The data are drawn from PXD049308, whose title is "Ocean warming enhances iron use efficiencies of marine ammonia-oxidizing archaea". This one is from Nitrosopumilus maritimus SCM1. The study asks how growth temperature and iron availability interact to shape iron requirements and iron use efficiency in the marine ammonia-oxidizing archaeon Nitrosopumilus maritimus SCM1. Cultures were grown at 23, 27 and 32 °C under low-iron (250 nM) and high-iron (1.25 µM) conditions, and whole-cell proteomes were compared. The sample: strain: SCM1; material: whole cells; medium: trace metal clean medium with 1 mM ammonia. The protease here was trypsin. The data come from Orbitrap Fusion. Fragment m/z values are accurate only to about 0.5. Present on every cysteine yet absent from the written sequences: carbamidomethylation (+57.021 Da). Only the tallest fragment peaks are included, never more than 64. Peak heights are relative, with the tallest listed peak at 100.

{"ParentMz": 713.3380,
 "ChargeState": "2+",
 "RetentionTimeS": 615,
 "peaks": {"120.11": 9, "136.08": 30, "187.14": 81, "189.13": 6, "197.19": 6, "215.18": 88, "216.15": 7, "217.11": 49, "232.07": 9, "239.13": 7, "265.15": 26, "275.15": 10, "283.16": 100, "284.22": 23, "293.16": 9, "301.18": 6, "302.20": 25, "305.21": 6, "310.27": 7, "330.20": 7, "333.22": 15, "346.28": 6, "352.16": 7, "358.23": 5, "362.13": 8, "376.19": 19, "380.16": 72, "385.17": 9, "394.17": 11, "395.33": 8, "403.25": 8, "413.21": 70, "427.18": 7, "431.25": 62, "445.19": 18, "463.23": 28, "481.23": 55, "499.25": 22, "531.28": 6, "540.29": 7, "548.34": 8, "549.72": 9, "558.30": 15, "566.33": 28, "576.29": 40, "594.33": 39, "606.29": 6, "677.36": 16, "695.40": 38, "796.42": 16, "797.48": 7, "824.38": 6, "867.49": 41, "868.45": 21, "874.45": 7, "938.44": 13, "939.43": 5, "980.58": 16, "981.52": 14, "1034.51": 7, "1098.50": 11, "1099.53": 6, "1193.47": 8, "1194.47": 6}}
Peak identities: y3 +GAK (275.15); y4 +A (346.28); y6 +TE (576.29); y7 +T (677.36); y8 +M[Oxidation] (824.38); y9 +N (938.44); y10 +C (1098.50); y10^2 (549.72); y11^2 +L (606.29); b2 +LT (215.18); y6-18 (558.30); y7-18^2 (330.20); y11-18 (1193.47); b2-18 (197.19); b3-18 (310.27); a2 (187.14); y9 isotope (939.43); y10 isotope (1099.53)
Hits:
1. LTLCNM[Oxidation]TTEAGAK: 99%
Modifications: oxidation on M6 | Intensity explained: 26% | Protein match: 3-isopropylmalate dehydratase large subunit (leuC, A9A5B7) | Location: 217-229 | Precursor neutral mass: 1424.661 Da